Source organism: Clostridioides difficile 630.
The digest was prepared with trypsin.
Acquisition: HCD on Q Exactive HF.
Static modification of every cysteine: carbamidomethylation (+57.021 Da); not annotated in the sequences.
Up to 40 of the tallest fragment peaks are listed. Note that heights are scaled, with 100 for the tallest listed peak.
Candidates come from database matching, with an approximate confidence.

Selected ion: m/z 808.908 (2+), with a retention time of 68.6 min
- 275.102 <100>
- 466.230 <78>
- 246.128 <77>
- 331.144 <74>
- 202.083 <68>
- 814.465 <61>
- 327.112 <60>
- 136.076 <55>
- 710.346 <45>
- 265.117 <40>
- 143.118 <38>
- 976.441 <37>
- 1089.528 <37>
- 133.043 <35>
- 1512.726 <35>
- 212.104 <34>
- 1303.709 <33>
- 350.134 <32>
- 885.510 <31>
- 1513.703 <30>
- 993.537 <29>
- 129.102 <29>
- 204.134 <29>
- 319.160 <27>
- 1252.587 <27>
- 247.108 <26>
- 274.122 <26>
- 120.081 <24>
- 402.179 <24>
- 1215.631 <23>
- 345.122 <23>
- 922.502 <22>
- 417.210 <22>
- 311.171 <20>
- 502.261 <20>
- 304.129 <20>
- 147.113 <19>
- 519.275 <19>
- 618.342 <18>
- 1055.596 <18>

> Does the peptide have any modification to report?
Yes, namely deamidation on N14.

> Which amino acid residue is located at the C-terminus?
That is lysine (K).

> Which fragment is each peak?
y1 +K (147.113), y2 +G (204.134), y3 +N(+0.98) (319.160), y5 +TV (519.275), y6 +V (618.342), y8 +PV (814.465), y9 +A (885.510), y11 +GL (1055.596), y12 +C (1215.631), b2 +CL (274.122), b3 +G (331.144), b4 +A (402.179), y1-H2O (129.102), a1 (133.043), a2 (246.128)

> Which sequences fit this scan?
CLGACGLAPVVTVN(+0.98)GK, probability 0.99

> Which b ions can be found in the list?
b2, b3 and b4.